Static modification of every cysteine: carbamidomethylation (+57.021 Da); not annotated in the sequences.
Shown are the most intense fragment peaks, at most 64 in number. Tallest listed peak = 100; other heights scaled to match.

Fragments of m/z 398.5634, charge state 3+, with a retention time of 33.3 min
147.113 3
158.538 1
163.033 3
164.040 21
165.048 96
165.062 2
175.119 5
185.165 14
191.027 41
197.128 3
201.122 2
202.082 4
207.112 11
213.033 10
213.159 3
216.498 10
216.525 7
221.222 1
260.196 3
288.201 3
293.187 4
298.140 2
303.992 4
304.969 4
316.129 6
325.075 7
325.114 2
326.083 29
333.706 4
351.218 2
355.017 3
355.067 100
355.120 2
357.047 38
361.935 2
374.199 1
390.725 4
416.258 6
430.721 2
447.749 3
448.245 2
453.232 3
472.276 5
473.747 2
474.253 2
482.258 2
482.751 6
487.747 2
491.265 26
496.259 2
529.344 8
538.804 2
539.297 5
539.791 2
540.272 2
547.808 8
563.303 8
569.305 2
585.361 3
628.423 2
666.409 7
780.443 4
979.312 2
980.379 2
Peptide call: VLSNNHLQIR
Conf.: firm
Modifications: none; Chemical formula: C51H88N18O15; Monoisotopic mass: 1192.6677 Da; Bond coverage: 9 of 9; Organism: Danio rerio
Peak identities:
175.119  y1
185.165  a2
213.159  b2
288.201  y2
333.706  y5(2+)
390.725  y6(2+)
416.258  y3
447.749  y7(2+)
482.258  y8-H2O(2+)
482.751  y8-NH3(2+)
491.265  y8(2+)
529.344  y4
538.804  y9-H2O(2+)
539.297  y9-NH3(2+)
547.808  y9(2+)
666.409  y5
780.443  y6

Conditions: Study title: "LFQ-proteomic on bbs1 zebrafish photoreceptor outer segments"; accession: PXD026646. Species: Danio rerio. Experimental condition: material: photoreceptor outer segments (retina); genotype: bbs1 knockout; time: adult, 5 months; extract: sucrose gradient enriched outer segments. The digestion used trypsin. MS instrument: Q Exactive HF | fragmentation: HCD.